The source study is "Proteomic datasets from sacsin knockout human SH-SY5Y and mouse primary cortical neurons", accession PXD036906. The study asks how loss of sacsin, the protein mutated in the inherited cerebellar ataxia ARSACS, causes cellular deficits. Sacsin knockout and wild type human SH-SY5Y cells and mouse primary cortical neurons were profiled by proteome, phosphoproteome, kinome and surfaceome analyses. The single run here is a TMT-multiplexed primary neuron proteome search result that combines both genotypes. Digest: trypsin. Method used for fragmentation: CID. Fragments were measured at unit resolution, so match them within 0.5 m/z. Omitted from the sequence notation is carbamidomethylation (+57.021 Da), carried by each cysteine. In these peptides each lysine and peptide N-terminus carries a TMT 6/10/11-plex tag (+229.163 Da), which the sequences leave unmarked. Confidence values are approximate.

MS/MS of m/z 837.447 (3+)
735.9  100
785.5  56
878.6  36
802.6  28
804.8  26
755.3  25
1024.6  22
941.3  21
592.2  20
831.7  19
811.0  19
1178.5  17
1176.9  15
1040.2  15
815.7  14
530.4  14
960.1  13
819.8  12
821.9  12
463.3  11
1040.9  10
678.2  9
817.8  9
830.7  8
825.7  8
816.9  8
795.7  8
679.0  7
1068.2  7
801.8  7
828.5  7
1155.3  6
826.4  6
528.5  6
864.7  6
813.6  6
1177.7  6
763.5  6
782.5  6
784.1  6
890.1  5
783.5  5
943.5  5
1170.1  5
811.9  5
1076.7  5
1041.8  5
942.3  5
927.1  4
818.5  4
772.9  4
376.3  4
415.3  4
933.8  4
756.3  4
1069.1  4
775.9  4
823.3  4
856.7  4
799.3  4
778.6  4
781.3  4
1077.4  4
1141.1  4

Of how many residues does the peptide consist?
14 residues in total.

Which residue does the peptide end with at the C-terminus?
Lysine, symbol K.

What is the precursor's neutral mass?
The expression (m/z − 1.00728) × 3 evaluates to 2509.319 Da.

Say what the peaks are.
376.3 y1; 463.3 y2; 592.2 y3; 755.3 y4; 941.3 y5; 678.2 b7++; 735.9 b8++; 785.5 b9++; 878.6 b10++; 960.1 b11++; 1024.6 b12++; 831.7 parent-H2O+++; 756.3 y4 13C; 942.3 y5 13C

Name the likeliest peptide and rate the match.
QNKPENWDVWYESK
Match confidence: confident